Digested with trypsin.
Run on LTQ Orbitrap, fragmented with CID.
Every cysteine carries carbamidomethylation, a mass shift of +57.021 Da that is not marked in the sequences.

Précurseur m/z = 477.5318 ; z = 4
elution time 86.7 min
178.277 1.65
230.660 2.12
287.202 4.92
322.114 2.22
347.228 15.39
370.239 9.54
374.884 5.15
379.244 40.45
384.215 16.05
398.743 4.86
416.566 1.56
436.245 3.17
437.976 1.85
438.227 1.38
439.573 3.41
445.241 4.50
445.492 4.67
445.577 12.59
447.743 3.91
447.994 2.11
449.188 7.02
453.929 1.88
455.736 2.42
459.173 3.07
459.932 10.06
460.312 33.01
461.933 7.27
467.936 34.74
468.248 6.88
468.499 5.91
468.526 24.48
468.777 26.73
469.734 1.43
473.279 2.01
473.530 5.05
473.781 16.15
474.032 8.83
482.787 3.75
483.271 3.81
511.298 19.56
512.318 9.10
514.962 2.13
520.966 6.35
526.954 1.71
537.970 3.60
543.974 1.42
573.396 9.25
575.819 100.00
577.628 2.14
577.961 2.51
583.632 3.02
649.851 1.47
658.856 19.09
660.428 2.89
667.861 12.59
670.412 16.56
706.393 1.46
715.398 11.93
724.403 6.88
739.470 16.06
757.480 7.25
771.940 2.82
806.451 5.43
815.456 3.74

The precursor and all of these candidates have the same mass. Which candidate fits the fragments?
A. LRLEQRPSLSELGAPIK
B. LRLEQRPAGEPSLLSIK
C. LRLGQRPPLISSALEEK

Option B, LRLEQRPAGEPSLLSIK.

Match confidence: very high
Fragment matches: y4^2 (230.660) | y5^2 (287.202) | y3 (347.228) | y7-H2O^2 (370.239) | y7^2 (379.244) | b10^3 (384.215) | b6^2 (398.743) | b11^3 (416.566) | b12^3 (445.577) | y4 (460.312) | parent-NH3^4 (473.279) | b8-H2O^2 (473.781) | b8^2 (482.787) | b13^3 (483.271) | b9^2 (511.298) | b4 (512.318) | b14^3 (520.966) | y5 (573.396) | b10^2 (575.819) | b12-H2O^2 (658.856) | y6 (660.428) | b12^2 (667.861) | b13-H2O^2 (715.398) | b13^2 (724.403) | y7-H2O (739.470) | y7 (757.480) | b14-H2O^2 (771.940) | b15-H2O^2 (815.456)